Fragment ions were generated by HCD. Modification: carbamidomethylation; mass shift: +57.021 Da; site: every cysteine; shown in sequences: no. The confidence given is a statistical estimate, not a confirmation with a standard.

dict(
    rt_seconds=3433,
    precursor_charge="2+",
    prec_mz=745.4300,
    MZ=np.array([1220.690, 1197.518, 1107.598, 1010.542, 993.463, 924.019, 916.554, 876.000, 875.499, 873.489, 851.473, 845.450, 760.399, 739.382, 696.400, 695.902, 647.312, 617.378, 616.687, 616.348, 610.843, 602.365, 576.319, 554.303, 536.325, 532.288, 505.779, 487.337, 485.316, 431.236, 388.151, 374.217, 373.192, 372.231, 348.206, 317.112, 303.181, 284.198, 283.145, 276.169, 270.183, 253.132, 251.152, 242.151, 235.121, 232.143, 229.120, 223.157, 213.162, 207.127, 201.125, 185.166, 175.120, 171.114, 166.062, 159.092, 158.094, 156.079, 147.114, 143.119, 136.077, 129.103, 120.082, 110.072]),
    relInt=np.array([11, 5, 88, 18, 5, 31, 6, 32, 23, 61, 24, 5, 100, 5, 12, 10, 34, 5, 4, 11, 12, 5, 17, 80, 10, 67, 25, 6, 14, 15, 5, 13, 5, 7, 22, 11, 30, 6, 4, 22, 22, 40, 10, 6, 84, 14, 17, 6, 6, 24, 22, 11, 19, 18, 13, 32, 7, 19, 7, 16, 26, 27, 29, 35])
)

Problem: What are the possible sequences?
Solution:
#1 VAVLPHILDTGAAGR | 99%

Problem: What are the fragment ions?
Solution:
ion	m/z
imm H	110.072
a2	143.119
y1-NH3	158.094
b2	171.114
y1	175.120
VL-CO internal	185.166
LD-CO internal	201.125
PH-CO internal	207.127
VL internal	213.162
HI-CO internal	223.157
LD internal	229.120
y2	232.143
PH internal	235.121
HI internal	251.152
b3	270.183
AVL internal	284.198
y3	303.181
LPH internal	348.206
y4	374.217
y5	431.236
y10^2	505.779
y6	532.288
y11^2	554.303
PHILD internal	576.319
y12^2	610.843
b6	617.378
y7	647.312
y14^2	695.902
y14^2 M+1	696.400
y8	760.399
y9	873.489
y10	1010.542
y11	1107.598
y12	1220.690

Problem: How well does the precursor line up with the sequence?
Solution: Against the calculated m/z of 745.4279, the error is +2.8 ppm.